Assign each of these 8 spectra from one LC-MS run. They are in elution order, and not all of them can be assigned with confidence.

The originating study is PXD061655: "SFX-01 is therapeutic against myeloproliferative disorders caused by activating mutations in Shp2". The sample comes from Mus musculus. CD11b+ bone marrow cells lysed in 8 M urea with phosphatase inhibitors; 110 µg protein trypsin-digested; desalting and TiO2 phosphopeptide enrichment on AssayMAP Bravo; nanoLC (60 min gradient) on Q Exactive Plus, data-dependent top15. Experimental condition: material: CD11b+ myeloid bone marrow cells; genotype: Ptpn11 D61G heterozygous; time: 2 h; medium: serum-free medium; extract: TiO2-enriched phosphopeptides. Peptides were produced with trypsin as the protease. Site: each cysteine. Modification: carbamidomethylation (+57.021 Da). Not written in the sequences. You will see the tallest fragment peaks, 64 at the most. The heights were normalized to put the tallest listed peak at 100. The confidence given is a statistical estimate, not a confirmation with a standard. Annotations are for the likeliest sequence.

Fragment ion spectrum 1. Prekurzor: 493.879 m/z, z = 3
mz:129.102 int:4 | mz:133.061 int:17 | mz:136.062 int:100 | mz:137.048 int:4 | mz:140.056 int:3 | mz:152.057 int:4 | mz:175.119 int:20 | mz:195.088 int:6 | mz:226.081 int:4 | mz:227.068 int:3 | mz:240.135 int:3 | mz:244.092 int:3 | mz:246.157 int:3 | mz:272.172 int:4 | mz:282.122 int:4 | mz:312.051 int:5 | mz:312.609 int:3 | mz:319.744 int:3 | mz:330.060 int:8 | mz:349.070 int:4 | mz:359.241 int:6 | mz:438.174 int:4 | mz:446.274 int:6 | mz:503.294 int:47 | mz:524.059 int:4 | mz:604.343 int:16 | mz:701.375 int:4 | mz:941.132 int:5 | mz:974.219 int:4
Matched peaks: 175.119: y1, 246.157: y2, 359.241: y3, 446.274: y4, 503.294: y5, 604.343: y6, 244.092: b2, 438.174: b4, 226.081: b2-H2O, 227.068: b2-NH3, 282.122: GHS internal
Matches: {"DQGHSSS[+79.9663]PTGSLAR": 0.65, "DQGHSS[+79.9663]SPTGSLAR": 0.20, "DQGHS[+79.9663]SSPTGSLAR": 0.10}
Protein: NHS-like protein 2 (Nhsl2, B1AXH1) | Protein's organism: Mus musculus

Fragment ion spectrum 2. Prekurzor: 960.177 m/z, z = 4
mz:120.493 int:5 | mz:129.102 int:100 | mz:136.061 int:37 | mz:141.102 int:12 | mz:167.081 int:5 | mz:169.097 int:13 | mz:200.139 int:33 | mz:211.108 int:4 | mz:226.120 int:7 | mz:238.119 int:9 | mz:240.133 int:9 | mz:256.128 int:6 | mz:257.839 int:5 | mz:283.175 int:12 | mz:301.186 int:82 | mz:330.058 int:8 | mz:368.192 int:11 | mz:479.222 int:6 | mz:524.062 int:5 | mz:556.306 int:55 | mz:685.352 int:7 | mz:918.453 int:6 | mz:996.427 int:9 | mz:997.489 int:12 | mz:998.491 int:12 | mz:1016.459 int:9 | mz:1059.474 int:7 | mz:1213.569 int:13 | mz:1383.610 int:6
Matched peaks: 301.186: y3, 556.306: y6, 685.352: y7, 997.489: y10, 1059.474: y20²⁺, 200.139: b2, 1213.569: b12, 129.102: y1-H2O, 283.175: y3-H2O, 918.453: y18-H3PO4²⁺, 141.102: PA-CO internal, 169.097: PA internal, 226.120: PQ internal, 238.119: ASP-H2O internal, 240.133: PAA internal, 256.128: ASP internal, 368.192: PAAQ internal, 998.491: y10 iso1
Matches: {"AKPAAQSEEETATS[+79.9663]PAASPTPQSAERS[+79.9663]PSQEPSAPGK": 0.20, "AKPAAQSEEETATS[+79.9663]PAASPT[+79.9663]PQSAERSPSQEPSAPGK": 0.05, "AKPAAQSEEETATS[+79.9663]PAAS[+79.9663]PTPQSAERSPSQEPSAPGK": 0.05, "AKPAAQSEEETATSPAAS[+79.9663]PTPQSAERS[+79.9663]PSQEPSAPGK": 0.05}

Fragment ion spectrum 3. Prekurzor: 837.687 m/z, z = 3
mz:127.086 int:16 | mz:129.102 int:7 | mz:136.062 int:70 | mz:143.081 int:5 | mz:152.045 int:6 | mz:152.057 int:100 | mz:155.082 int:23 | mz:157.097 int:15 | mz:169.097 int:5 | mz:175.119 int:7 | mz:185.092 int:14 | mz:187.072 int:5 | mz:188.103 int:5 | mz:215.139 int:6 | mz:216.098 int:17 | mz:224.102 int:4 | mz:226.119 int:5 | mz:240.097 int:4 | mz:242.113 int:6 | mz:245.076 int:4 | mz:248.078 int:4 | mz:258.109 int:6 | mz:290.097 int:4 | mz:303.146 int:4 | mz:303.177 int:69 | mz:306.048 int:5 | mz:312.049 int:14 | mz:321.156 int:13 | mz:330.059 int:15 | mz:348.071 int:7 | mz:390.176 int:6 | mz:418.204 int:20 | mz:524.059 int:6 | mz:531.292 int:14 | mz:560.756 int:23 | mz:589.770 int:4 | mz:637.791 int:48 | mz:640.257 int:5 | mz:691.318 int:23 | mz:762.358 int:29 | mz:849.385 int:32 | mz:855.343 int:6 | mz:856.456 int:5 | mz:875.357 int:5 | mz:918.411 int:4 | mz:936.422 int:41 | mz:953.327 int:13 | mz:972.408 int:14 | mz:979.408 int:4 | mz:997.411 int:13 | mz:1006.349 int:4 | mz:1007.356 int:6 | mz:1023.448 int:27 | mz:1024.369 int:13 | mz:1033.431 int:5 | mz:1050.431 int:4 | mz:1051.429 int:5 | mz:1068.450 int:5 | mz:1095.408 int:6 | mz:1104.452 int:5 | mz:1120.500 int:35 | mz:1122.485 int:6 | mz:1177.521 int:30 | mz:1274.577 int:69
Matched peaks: 175.119: y1, 303.177: y3, 418.204: y4, 531.292: y5, 691.318: y6, 762.358: y7, 849.385: y8, 936.422: y9, 1023.448: y10, 1120.500: y11, 560.756: y11²⁺, 1177.521: y12, 1274.577: y13, 637.791: y13²⁺, 216.098: b2, 953.327: b9, 1024.369: b10, 1095.408: b11, 918.411: y9-H2O, 1104.452: y23-NH3²⁺, 855.343: b9-H3PO4, 1006.349: b10-H2O, 997.411: b11-H3PO4, 1068.450: b12-H3PO4, 188.103: a2, 127.086: PG-CO internal, 143.081: AA internal, 155.082: PG internal, 157.097: PS-CO internal, 169.097: AP internal, 185.092: PS internal, 187.072: AD internal, 224.102: GPS-H2O internal, 226.119: APG internal, 240.097: GEA-H2O internal, 242.113: GPS internal, 258.109: GEA internal
Matches: {"NTADS[+79.9663]PTGEAAAAPGPSSSACLDAGR": 0.95}
Modifications: phosphorylation on S5 | Calculated mass: 2510.0381 Da | Protein: NHS-like protein 2 (Nhsl2, B1AXH1) | Protein's organism: Mus musculus | Residues whose order the peaks leave open: N1-T2, A3-E9, A24-G25

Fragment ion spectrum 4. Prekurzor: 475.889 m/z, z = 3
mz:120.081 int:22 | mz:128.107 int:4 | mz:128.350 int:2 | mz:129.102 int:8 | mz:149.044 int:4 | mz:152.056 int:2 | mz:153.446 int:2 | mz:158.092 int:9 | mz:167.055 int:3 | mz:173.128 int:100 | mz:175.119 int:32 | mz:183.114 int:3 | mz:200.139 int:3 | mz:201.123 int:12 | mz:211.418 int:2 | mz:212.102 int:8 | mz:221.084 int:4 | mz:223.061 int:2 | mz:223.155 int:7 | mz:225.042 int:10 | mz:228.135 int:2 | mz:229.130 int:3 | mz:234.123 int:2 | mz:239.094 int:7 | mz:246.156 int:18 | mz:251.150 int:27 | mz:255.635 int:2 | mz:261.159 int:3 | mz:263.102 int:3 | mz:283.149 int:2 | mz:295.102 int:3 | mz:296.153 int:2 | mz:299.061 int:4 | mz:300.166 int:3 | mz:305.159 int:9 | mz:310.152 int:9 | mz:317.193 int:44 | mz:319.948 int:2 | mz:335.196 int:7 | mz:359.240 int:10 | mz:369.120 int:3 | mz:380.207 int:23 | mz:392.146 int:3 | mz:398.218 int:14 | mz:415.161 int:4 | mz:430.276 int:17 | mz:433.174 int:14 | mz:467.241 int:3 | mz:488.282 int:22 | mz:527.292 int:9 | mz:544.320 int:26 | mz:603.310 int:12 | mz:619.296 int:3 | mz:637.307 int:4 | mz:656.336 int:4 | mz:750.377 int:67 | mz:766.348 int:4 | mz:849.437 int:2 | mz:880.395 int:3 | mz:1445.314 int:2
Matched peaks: 175.119: y1, 246.156: y2, 317.193: y3, 430.276: y4, 544.320: y5, 251.150: b2, 398.218: b3, 158.092: y1-NH3, 229.130: y2-NH3, 300.166: y3-NH3, 527.292: y5-NH3, 656.336: y6-NH3, 380.207: b3-H2O, 467.241: b4-H2O, 234.123: b4-H2O²⁺, 223.155: a2, 200.139: NL-CO internal, 228.135: NL internal, 261.159: LF internal, 120.081: immonium F
Matches: {"HLFSS[+79.9663]TENLAAR": 0.40, "HLFS[+79.9663]STENLAAR": 0.35, "HLFSST[+79.9663]ENLAAR": 0.20}
Protein: Rab11 family-interacting protein 1 (Rab11fip1, Q9D620) | Protein's organism: Mus musculus

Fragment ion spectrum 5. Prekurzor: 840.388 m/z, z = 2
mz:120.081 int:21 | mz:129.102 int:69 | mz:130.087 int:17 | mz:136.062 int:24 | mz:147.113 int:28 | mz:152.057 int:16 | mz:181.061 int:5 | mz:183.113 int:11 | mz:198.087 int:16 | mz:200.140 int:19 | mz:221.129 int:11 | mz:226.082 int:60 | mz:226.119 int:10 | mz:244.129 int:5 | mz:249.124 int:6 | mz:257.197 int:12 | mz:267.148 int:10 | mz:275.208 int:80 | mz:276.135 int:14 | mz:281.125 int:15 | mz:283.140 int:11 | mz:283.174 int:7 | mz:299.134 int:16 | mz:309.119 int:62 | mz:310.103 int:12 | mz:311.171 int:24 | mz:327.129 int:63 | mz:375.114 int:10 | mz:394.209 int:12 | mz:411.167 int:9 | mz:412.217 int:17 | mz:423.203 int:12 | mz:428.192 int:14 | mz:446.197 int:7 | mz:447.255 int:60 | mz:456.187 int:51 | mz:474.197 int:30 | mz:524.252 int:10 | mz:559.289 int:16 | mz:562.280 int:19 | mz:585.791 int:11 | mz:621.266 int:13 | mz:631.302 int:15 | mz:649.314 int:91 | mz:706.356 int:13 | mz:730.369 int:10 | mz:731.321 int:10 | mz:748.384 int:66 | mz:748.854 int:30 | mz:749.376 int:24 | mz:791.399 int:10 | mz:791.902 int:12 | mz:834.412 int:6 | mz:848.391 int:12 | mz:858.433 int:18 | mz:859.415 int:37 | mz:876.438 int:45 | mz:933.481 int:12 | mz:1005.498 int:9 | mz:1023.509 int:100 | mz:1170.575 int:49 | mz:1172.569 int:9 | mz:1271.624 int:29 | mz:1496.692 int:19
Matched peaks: 147.113: y1, 275.208: y2, 447.255: y4, 562.280: y5, 649.314: y6, 748.384: y7, 876.438: y8, 1023.509: y9, 1170.575: y10, 585.791: y10²⁺, 1271.624: y11, 129.102: y1-H2O, 130.087: y1-NH3, 257.197: y2-H2O, 631.302: y6-H2O, 730.369: y7-H2O, 858.433: y8-H2O, 859.415: y8-NH3, 1005.498: y9-H2O, 183.113: b2-H3PO4, 311.171: b3-H3PO4, 412.217: b4-H3PO4, 559.289: b5-H3PO4, 706.356: b6-H3PO4, 834.412: b7-H3PO4, 933.481: b8-H3PO4, 791.399: precursor-H3PO4²⁺, 221.129: TF-CO internal, 244.129: DK internal, 249.124: TF internal, 276.135: FQ internal, 375.114: SDGD internal, 423.203: FFQ internal, 524.252: QTFF internal, 120.081: immonium F, 791.902: precursor-H3PO4²⁺ iso1
Matches: {"LS[+79.9663]QTFFQVSDGDKK": 0.99}
Modifications: phosphorylation on S2 | Calculated mass: 1678.7604 Da | Protein: Dedicator of cytokinesis protein 2 (Dock2, Q8C3J5) | Protein's organism: Mus musculus | Residues whose order the peaks leave open: L1-Q3, G11-D12

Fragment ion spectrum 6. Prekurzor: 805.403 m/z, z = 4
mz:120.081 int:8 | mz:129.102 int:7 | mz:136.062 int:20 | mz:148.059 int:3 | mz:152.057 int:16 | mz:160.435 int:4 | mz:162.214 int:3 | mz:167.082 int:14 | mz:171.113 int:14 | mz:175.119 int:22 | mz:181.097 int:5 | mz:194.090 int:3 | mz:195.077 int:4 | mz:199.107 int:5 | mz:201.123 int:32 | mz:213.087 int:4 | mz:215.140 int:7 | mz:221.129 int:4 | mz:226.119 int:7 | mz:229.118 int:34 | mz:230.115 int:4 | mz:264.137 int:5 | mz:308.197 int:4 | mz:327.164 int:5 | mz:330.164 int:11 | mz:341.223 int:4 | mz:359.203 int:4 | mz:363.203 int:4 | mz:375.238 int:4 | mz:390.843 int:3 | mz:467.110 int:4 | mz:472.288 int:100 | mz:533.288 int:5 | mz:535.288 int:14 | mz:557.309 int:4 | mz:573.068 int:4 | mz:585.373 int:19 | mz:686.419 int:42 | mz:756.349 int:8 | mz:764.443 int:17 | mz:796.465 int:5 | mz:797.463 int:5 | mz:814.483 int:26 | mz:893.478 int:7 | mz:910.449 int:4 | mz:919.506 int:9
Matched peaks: 175.119: y1, 375.238: y3, 472.288: y4, 585.373: y5, 686.419: y6, 814.483: y7, 229.118: b2, 330.164: b3, 910.449: b17²⁺, 796.465: y7-H2O, 535.288: y10-H2O²⁺, 201.123: a2, 171.113: TP-CO internal, 181.097: TP-H2O internal, 199.107: TP internal, 215.140: TL internal, 226.119: PQ internal, 230.115: QT internal, 308.197: PPL internal
Matches: {"VETPPLSAS[+79.9663]PPQQRPPGPGTGDSAQTLPSLR": 0.60, "VETPPLS[+79.9663]ASPPQQRPPGPGTGDSAQTLPSLR": 0.10, "VETPPLSASPPQQRPPGPGTGDS[+79.9663]AQTLPSLR": 0.10}
Protein: TSC22 domain family protein 4 (Tsc22d4, Q9EQN3) | Protein's organism: Mus musculus

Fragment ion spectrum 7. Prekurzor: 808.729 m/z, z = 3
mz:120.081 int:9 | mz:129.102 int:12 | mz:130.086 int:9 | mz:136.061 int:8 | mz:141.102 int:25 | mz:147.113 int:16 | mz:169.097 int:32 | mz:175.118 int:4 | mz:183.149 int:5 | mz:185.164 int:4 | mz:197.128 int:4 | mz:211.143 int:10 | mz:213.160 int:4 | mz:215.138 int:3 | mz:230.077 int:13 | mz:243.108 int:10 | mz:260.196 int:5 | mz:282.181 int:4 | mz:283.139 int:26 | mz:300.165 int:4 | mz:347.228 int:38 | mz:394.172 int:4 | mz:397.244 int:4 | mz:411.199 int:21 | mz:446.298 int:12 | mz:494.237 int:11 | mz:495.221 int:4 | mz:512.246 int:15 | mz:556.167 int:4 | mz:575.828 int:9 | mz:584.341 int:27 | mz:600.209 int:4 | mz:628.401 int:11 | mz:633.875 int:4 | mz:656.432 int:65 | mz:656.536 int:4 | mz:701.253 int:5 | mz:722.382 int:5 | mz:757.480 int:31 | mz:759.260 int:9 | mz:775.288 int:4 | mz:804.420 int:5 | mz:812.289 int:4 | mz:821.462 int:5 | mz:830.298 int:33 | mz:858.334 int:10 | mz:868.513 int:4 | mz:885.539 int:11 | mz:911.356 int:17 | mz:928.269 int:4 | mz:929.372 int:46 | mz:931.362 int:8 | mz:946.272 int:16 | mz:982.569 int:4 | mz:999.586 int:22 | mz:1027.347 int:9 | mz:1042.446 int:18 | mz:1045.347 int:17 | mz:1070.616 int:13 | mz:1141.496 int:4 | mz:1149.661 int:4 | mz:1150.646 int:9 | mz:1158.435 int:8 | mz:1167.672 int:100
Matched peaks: 147.113: y1, 260.196: y2, 347.228: y3, 446.298: y4, 656.432: y6, 757.480: y7, 885.539: y8, 999.586: y9, 1070.616: y10, 1167.672: y11, 584.341: y11²⁺, 633.875: y12²⁺, 556.167: b5, 1045.347: b9, 1158.435: b10, 129.102: y1-H2O, 130.086: y1-NH3, 215.138: y4-NH3²⁺, 868.513: y8-NH3, 1149.661: y11-H2O, 1150.646: y11-NH3, 575.828: y11-NH3²⁺, 928.269: b8-H2O, 1027.347: b9-H2O, 141.102: PA-CO internal, 169.097: PA internal, 183.149: PI-CO internal, 185.164: VI-CO internal, 197.128: VP internal, 211.143: PI internal, 213.160: VI internal, 243.108: NQ internal, 283.139: PAN internal, 397.244: PIVS internal, 411.199: PANQ internal, 512.246: PANQT internal
Matches: {"ATS[+79.9663]DTCTEVIVPANQTPIVSLK": 0.50, "AT[+79.9663]SDTCTEVIVPANQTPIVSLK": 0.25, "ATSDT[+79.9663]CTEVIVPANQTPIVSLK": 0.25}
Protein: Platelet-activating factor receptor (Ptafr, Q62035) | Protein's organism: Mus musculus

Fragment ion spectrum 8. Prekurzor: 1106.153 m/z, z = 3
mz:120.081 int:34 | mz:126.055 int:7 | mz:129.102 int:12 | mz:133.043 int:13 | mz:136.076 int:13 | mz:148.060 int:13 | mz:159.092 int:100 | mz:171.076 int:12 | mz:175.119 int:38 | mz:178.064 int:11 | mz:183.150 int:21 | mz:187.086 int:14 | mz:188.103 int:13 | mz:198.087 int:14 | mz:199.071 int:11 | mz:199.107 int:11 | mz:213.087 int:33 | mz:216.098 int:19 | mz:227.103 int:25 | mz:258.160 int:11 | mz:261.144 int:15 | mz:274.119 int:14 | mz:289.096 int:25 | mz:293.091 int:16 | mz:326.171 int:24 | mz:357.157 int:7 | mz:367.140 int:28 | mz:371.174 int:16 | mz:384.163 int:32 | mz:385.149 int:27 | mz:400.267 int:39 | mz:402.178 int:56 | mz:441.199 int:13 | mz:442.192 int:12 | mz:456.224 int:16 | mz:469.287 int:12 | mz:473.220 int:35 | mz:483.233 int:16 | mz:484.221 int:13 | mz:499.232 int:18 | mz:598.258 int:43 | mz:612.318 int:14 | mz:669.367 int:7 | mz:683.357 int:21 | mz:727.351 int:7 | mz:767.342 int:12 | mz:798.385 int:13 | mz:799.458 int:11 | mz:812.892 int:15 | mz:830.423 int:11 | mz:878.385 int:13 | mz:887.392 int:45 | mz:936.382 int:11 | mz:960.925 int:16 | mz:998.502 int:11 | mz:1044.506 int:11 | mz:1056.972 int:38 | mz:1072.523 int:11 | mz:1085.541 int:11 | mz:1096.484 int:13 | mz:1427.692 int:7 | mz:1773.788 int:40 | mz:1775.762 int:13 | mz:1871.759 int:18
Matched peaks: 175.119: y1, 400.267: y3, 767.342: y6, 1096.484: y10, 1871.759: y18, 936.382: y18²⁺, 216.098: b2, 402.178: b3, 469.287: y4-H3PO4, 669.367: y6-H3PO4, 878.385: y7-NH3, 998.502: y10-H3PO4, 1085.541: y11-H3PO4, 1773.788: y18-H3PO4, 887.392: y18-H3PO4²⁺, 960.925: y19-H3PO4²⁺, 198.087: b2-H2O, 199.071: b2-NH3, 384.163: b3-H2O, 385.149: b3-NH3, 483.233: b4-H2O, 484.221: b4-NH3, 598.258: b5-H2O, 1427.692: b12-H2O, 188.103: a2, 213.087: DP internal, 274.119: SW internal, 289.096: CQ internal, 326.171: DPI internal, 371.174: PIC internal, 442.192: PGTGE internal, 473.220: CQLA internal, 499.232: PICQ internal, 612.318: PICQL internal, 683.357: PICQLA internal, 120.081: immonium F, 133.043: immonium C(cam), 159.092: immonium W
Matches: {"QSWVDPICQLAFPGTGECSSGSGQAES[+79.9663]PKR": 0.90}
Modifications: phosphorylation on S27 | Calculated mass: 3315.4326 Da | Protein: Docking protein 3 (Dok3, Q9QZK7) | Protein's organism: Mus musculus | Residues whose order the peaks leave open: Q1-S2, V4-F12, P13-S20, G21-Q24, A25-S27, P28-K29